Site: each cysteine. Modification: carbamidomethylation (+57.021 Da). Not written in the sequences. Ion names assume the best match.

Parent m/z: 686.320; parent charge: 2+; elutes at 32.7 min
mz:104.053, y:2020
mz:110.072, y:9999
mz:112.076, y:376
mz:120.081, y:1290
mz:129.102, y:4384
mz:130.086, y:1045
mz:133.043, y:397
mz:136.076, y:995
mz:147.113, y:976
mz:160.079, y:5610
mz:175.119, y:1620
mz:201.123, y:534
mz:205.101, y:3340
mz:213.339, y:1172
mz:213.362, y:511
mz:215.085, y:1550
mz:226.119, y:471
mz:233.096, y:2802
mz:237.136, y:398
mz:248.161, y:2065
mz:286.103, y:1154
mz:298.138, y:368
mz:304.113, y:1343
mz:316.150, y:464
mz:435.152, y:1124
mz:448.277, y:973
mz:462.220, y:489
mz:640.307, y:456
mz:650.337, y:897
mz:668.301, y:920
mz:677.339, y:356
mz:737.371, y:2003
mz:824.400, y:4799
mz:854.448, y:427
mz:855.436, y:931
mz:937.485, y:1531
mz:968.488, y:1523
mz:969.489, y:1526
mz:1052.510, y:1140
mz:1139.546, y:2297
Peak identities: y1 = 147.113; y2 = 248.161; y4 = 448.277; y6 = 650.337; y7 = 737.371; y8 = 824.400; y9 = 937.485; y10 = 1052.510; y11 = 1139.546; b2 = 233.096; b4 = 435.152; y1-H2O = 129.102; y1-NH3 = 130.086; b2-H2O = 215.085; a2 = 205.101; int. LS = 201.123; int. TSD-H2O = 286.103; int. SDL-H2O = 298.138; int. TSD = 304.113; int. SDL = 316.150; Imm-M = 104.053
Best candidate: MTSDLSSSDTVTK [99%]
Chemical formula: C54H94N14O25S
Matched intensity: 56%
Bonds covered: 9 of 12
Protein: VWFD domain-containing protein (DPMN_105036, A0A9D4H8U5)
Position in protein: 788-800
Neutral mass: 1370.625 Da

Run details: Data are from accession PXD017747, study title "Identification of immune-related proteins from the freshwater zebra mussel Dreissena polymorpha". Species sampled: Dreissena polymorpha. Protein digestion was performed with trypsin. Note that the instrument was Q Exactive HF.